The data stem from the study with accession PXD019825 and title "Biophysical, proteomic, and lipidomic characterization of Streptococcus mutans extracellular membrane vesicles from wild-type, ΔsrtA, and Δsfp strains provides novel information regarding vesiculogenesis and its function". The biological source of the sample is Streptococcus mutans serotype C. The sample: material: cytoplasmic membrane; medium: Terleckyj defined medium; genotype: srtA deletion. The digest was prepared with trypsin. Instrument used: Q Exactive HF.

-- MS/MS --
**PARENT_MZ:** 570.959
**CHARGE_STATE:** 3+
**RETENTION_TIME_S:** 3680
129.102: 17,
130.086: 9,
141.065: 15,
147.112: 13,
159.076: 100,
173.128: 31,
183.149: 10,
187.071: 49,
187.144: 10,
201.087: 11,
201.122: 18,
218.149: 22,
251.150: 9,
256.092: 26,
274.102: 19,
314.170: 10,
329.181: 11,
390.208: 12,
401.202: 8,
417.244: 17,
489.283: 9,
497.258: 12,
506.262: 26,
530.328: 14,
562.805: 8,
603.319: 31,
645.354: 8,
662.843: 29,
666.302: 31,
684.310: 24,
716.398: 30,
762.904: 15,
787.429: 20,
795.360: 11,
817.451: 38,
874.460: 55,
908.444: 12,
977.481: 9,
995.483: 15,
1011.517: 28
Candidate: DASLAELHSAADIAQAK (prob. 99%)
Neutral mass: 1709.855 Da | Order not shown by the fragments: D1-A2, A5-E6, A14-Q15
Annotated peaks: {"147.112": "y1", "218.149": "y2", "417.244": "y4", "530.328": "y5", "645.354": "y6", "716.398": "y7", "787.429": "y8", "874.460": "y9", "1011.517": "y10", "506.262": "y10++", "562.805": "y11++", "662.843": "y13++", "762.904": "y15++", "187.071": "b2", "274.102": "b3", "995.483": "b10", "129.102": "y1-H2O", "130.086": "y1-NH3", "201.122": "y2-NH3", "329.181": "y3-NH3", "497.258": "y10-H2O++", "256.092": "b3-H2O", "159.076": "a2", "201.087": "int AE", "251.150": "int LH", "314.170": "int LAE", "401.202": "int SLAE"}